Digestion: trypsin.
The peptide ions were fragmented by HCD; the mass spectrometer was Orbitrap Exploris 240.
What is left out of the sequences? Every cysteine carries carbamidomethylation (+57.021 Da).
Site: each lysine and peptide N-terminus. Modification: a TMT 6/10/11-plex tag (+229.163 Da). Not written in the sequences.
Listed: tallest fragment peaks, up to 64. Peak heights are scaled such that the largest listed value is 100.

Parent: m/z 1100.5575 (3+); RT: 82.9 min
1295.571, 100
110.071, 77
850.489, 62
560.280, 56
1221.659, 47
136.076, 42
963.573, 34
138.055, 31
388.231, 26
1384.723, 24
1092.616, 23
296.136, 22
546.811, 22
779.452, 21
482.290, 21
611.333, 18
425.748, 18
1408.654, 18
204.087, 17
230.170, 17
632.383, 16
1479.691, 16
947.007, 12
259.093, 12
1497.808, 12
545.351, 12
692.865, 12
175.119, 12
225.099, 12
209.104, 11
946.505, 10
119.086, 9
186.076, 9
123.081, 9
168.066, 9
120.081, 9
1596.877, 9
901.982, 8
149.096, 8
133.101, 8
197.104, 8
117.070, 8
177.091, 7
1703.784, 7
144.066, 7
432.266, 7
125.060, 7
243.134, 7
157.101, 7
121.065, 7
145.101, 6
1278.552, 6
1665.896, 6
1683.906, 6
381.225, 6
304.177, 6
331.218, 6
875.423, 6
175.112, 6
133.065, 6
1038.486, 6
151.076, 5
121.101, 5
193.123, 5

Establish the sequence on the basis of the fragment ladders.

The neutral mass calculated from the precursor m/z 1100.5575 and charge 3+ is 3298.651 Da.

y series, C-terminal end first, starting from the mass of water plus a proton (19.018):
y1 175.119: +156.101 = R
y3 388.231: +213.112 = tentatively G + R, or N + V, order unknown
y5 560.280: +172.049 = tentatively D + G, order unknown
y 875.423: +315.143 = an unassigned stretch
y 1038.486: +163.063 = Y
y 1295.571: +257.085 = tentatively C(+57.02) + P, or E + Q, order unknown
y 1408.654: +113.083 = L/I
y 1479.691: +71.037 = A
y 1703.784: +224.093 = tentatively H + S, order unknown
The last y ion falls 1595.87 short of MH+, which corresponds to an unassigned stretch

b series read N-terminus first; origin at a proton (1.007):
b1 331.218: +330.211 = T with the terminal +229.16
b2 432.266: +101.048 = T
b3 545.351: +113.085 = L/I
b4 632.383: +87.032 = S
b5 779.452: +147.069 = F
b6 850.489: +71.037 = A
b7 963.573: +113.084 = L/I
b8 1092.616: +129.043 = E
b9 1221.659: +129.043 = E
b10 1384.723: +163.064 = Y
b11 1497.808: +113.085 = L/I
b12 1596.877: +99.069 = V
b13 1683.906: +87.029 = S

The complement of y 1479.691 lies 137.07 from b 1683.906: H

Sequence with mass gaps: TTLSFALEEYLVSHAL[257.085]Y[315.143][172.049][213.112]R. Mass does not tell L from I, so L stands for either.

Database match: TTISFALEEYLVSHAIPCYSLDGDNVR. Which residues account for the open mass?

PC(cam) weighs 257.083, for the gap of 257.085.
SLD weighs 315.143, for the gap of 315.143.
GD weighs 172.048, for the gap of 172.049.
NV weighs 213.111, for the gap of 213.112.
The whole peptide comes to 3298.638 Da, against 3298.651 measured.

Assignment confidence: 0.99
Peak annotations:
Imm-H	110.071
Imm-F	120.081
Imm-Y	136.076
y(1)	175.119
internal-SH-28	197.104
internal-HA	209.104
internal-SH	225.099
tag ion	230.170
internal-LE	243.134
internal-EE	259.093
internal-SHA	296.136
b(1)	331.218
y(3)	388.231
b(2)	432.266
b(3)	545.351
y(5)	560.280
b(4)	632.383
b(5)	779.452
b(6)	850.489
y(8)	875.423
b(14)-18^2	901.982
b(15)^2	946.505
b(15)^2 iso1	947.007
b(7)	963.573
y(9)	1038.486
b(8)	1092.616
b(9)	1221.659
y(11)-17	1278.552
y(11)	1295.571
b(10)	1384.723
y(12)	1408.654
y(13)	1479.691
b(11)	1497.808
b(12)	1596.877
b(13)-18	1665.896
b(13)	1683.906
y(15)	1703.784